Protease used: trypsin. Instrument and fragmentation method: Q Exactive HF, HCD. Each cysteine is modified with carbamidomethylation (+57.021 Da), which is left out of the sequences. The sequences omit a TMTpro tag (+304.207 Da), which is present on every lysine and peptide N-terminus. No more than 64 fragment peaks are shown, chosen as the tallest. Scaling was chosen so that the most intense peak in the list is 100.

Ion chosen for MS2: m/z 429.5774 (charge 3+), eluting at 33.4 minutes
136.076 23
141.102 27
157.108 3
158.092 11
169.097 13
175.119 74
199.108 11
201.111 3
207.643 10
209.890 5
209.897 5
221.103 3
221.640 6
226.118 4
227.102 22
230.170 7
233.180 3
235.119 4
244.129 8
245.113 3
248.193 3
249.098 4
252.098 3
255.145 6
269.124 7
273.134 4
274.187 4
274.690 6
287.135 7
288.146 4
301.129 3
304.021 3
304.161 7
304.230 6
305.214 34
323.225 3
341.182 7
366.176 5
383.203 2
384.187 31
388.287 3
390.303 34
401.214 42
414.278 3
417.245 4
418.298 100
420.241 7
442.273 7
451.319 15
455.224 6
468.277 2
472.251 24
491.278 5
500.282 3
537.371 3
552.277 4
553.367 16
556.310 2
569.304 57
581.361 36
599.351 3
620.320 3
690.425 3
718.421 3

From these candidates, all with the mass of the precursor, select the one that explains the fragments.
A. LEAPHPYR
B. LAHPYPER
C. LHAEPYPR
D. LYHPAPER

It's D: LYHPAPER.

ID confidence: 0.99
Fragment matches:
mz,ion
418.298,b1
175.119,y1
569.304,y5
401.214,y3
581.361,b2
390.303,a1
305.214,intact tag
384.187,y3-17
141.102,internal PA-28
472.251,y4
136.076,Imm-Y
227.102,internal PE
553.367,a2
169.097,internal PA
199.108,internal PE-28
158.092,y1-17
287.135,y2-17
304.161,y2
455.224,y4-17
273.134,internal YH-28
552.277,y5-17
235.119,internal HP
301.129,internal YH
718.421,b3
690.425,a3
201.111,y3^2
157.108,y1-18
383.203,y3-18